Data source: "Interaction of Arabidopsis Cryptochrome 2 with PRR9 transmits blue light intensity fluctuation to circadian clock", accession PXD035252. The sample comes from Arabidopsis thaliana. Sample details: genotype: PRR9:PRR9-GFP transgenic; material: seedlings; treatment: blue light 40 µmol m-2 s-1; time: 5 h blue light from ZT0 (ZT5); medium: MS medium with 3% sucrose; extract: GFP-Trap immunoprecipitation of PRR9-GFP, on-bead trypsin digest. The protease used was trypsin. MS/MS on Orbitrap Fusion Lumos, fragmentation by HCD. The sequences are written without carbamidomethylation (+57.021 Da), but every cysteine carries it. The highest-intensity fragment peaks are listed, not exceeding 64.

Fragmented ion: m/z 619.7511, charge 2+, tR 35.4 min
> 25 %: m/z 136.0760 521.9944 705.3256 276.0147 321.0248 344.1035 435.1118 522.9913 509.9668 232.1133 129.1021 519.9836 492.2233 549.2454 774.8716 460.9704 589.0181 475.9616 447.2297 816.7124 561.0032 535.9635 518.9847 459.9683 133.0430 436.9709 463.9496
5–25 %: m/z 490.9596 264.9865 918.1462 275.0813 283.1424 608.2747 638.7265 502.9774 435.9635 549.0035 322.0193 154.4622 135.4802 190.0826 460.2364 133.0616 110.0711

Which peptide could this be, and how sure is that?
CNCVPPGTYGN, almost certain

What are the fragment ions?
133.0616 = y1+ | 190.0826 = y2+ | 608.2747 = y6+ | 705.3256 = y7+ | 275.0813 = b2+ | 435.1118 = b3+ | 133.0430 = a1+ | 136.0760 = immonium Y

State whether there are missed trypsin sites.
It has none.